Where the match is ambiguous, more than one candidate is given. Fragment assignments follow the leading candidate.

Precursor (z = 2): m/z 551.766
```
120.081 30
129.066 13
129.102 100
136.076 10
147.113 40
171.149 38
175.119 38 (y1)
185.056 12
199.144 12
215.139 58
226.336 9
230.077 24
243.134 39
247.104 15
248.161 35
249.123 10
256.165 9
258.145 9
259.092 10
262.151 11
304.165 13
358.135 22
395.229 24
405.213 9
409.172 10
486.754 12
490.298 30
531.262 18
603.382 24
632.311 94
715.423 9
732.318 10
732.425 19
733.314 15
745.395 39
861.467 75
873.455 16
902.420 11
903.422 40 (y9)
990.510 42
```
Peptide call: AQGTQGEQGAR - 60%; else other - 40%

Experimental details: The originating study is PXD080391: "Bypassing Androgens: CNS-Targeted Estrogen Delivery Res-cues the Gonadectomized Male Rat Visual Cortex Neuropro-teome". Taxon: Rattus norvegicus. Sample conditions: strain: Brown Norway; material: visual cortex. The proteins had been digested by trypsin. Note that the instrument was Orbitrap Exploris 480.